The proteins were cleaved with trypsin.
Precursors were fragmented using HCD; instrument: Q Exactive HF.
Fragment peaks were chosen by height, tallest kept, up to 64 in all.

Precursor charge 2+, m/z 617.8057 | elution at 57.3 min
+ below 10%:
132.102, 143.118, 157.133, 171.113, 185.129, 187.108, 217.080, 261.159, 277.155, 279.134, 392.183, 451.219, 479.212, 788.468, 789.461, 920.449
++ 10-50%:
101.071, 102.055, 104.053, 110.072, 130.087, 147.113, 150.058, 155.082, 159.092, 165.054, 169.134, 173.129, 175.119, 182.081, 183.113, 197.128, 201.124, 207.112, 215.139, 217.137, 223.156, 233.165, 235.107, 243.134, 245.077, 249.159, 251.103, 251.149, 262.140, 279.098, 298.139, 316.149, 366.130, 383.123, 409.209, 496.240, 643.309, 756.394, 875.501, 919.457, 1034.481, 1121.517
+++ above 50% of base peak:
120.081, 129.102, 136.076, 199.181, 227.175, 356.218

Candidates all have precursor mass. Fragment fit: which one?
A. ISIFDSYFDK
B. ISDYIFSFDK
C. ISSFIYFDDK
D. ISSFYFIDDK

Candidate B. Count of matched b and y ions: 6 for A, 12 for B, 5 for C and 5 for D.

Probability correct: 0.99
Annotated peaks: y1 at 147.11, y2 at 262.14, y3 at 409.21, y4 at 496.24, y5 at 643.31, y6 at 756.39, y7 at 919.46, y8 at 1034.48, y9 at 1121.52, b2 at 201.12, b3 at 316.15, b4 at 479.21, y1-H2O at 129.10, y1-NH3 at 130.09, y3-NH3 at 392.18, b2-H2O at 183.11, b3-H2O at 298.14, a2 at 173.13, a4 at 451.22, int. FS-CO at 207.11, int. IF-CO at 233.17, int. FS at 235.11, int. YI-CO at 249.16, int. DY-CO at 251.10, int. IF at 261.16, int. YI at 277.16, int. DY at 279.10, int. SDY at 366.13, immonium F at 120.08, immonium Y at 136.08